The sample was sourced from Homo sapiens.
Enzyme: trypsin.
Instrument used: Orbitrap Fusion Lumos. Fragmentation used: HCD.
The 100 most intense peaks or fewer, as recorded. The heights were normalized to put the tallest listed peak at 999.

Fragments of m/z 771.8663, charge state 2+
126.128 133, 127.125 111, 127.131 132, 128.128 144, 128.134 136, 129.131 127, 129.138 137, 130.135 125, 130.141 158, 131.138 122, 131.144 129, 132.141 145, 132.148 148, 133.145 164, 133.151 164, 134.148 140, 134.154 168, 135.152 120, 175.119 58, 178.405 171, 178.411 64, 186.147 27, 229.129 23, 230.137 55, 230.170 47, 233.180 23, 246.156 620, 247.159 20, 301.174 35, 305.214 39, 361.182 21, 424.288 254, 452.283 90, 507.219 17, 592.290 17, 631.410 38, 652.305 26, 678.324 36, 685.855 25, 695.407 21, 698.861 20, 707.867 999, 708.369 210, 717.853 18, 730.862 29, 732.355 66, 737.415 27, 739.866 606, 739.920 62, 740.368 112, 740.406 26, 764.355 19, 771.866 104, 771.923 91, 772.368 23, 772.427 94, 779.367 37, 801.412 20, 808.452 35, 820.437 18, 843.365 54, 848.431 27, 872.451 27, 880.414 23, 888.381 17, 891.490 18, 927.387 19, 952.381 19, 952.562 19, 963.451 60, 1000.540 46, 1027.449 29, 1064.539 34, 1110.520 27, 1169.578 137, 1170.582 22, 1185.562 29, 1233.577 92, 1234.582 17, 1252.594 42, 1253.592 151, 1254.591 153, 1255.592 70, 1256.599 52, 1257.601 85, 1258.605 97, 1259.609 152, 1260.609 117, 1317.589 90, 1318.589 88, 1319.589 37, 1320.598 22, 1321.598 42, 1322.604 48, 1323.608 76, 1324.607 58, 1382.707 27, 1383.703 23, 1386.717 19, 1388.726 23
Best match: [+304.2071]-FM[+15.9949]TTAM[+15.9949]YDAR, very high, 99%
Mods: a TMTpro tag on the N-terminus, oxidation on M2 and oxidation on M6
Monoisotopic mass: 1541.7179 Da
Explained intensity: 54%
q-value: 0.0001
Peak annotations: {"246.156": "y2", "739.866": "prec-CH4SO++", "424.288": "a1", "134.154": "reporter", "133.151": "reporter", "133.145": "reporter", "130.141": "reporter", "132.148": "reporter", "132.141": "reporter", "128.128": "reporter", "134.148": "reporter", "129.138": "reporter", "128.134": "reporter", "126.128": "reporter", "127.131": "reporter", "131.144": "reporter", "129.131": "reporter", "130.135": "reporter", "131.138": "reporter", "135.152": "reporter", "740.368": "prec-CH4SO++ isotope", "127.125": "reporter", "771.866": "prec++", "1233.577": "b8-CH4SO", "452.283": "b1", "175.119": "y1", "843.365": "y7", "305.214": "intact tag", "779.367": "y7-CH4SO", "678.324": "y6-CH4SO", "808.452": "b5-CH4SO", "1027.449": "y9-CH4SO", "872.451": "b5", "737.415": "b4-CH4SO", "772.368": "prec++ isotope", "229.129": "y2-NH3", "880.414": "y8-CH4SO", "361.182": "y3", "801.412": "b4", "247.159": "y2 isotope", "927.387": "y8-NH3", "507.219": "y4-NH3", "1234.582": "b8-CH4SO isotope"}